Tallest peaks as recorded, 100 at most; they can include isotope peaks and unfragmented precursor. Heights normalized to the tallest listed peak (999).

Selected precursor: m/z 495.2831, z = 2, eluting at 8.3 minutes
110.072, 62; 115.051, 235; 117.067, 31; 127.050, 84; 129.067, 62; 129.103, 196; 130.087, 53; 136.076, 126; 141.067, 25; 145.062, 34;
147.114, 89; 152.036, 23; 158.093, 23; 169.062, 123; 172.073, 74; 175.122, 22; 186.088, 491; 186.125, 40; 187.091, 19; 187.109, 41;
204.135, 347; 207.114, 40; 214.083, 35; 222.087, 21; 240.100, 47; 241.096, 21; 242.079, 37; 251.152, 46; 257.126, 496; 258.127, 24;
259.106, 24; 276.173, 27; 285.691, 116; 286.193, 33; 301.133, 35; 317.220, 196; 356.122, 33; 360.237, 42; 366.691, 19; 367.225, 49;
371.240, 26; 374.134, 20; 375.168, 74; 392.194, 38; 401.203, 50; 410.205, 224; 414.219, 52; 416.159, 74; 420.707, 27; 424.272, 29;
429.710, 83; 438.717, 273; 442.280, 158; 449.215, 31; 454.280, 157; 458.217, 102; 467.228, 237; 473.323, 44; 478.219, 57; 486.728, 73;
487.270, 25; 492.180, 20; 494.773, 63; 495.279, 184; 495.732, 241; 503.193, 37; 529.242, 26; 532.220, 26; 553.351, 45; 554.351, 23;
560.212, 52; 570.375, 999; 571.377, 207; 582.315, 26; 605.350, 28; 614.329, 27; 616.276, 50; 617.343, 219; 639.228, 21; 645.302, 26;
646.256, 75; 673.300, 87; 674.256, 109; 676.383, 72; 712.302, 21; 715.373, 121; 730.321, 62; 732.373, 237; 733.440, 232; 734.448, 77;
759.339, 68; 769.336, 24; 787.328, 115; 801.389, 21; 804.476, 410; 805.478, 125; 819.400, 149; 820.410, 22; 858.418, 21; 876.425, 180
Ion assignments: y1+ +K (147.114), y3+ +GR (360.237), y4+ +L (473.323), y5+ +P (570.375), y5++ (285.691), y6+ +Y (733.440), y6++ (367.225), y7+ +A (804.476), b2+ +GQ (186.088), b3+ +A (257.126), y1-H2O+ (129.103), y1-NH3+ (130.087), y5-NH3+ (553.351), b2-NH3+ (169.062), b3-NH3+ (240.100), a2+ (158.093), int(PLGR) (424.272), imm Y (136.076), b2+ isotope (187.091), b3+ isotope (258.127), y5++ isotope (286.193), y5-NH3+ isotope (554.351), y5+ isotope (571.377), y6+ isotope (734.448), y7+ isotope (805.478)
Call: GQAYPLGRK 0.98
Molecular formula: C44H72N14O12 | Mass error: +6.3 ppm | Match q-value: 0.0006 | Protein match: Argininosuccinate synthase (argG, A0A4P6HL81)
Apparently also in the isolation window: GGGSDYHLGK/2 at m/z 495.74, with b2+ (115.051), b3+ (172.073), y2+ (204.135), b4+ (259.106), y3+ (317.220), b5+ (374.134), y4+ (454.280), y5+ (617.343), b7+ (674.256), y6+ (732.373), y7+ (819.400), y8+ (876.425)

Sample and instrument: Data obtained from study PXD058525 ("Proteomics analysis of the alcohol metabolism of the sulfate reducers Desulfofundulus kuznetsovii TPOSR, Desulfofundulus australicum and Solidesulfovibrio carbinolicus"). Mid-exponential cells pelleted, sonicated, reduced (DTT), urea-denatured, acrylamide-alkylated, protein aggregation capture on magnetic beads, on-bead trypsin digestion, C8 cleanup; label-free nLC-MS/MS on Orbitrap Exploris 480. Conditions of this sample: material: cells; genotype: wild type; treatment: electron donor: ethanol; dose: 20 mM; medium: sulfate basal medium with cobalt and vitamin B12; time: mid-exponential phase. The peptides come from proteins digested with trypsin. Which instrument and fragmentation? Orbitrap Exploris 480 and HCD.